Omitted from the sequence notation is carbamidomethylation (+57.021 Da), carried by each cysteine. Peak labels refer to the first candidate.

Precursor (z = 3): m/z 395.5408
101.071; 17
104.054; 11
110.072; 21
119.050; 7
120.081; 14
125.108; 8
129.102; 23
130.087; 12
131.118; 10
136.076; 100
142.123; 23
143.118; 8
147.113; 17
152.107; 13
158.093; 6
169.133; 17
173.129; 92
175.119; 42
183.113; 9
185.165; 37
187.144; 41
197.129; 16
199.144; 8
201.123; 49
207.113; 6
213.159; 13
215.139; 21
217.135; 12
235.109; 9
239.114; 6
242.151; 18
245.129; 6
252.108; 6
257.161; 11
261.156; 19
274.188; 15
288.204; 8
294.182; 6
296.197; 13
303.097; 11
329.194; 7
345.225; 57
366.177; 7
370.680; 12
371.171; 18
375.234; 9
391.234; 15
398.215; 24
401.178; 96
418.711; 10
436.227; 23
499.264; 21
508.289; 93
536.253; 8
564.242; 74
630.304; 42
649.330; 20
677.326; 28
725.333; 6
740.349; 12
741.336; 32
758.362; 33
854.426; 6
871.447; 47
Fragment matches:
  175.119 y1
  274.188 y2
  345.225 y3
  508.289 y4
  401.178 b3
  564.242 b4
  677.326 b5
  158.093 y1-17
  257.161 y2-17
  649.330 a5
  136.076 imm Y
Candidate: REDYLYAVR
Match confidence: very strong
Modifications: none
Chemical formula: C53H81N15O16
Monoisotopic mass: 1183.5986 Da
Precursor mass error: +1.7 ppm
Intensity explained: 37%
Residues whose order the peaks leave open: R1-D3

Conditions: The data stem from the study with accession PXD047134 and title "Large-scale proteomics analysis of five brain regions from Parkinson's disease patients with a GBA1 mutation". Taxon: Homo sapiens. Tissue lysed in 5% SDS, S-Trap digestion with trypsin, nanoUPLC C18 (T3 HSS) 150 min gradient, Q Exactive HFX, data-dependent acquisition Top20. Sample conditions: material: brain tissue; clinical group: idiopathic Parkinson's disease. The proteins underwent trypsin digestion. Fragmented using HCD.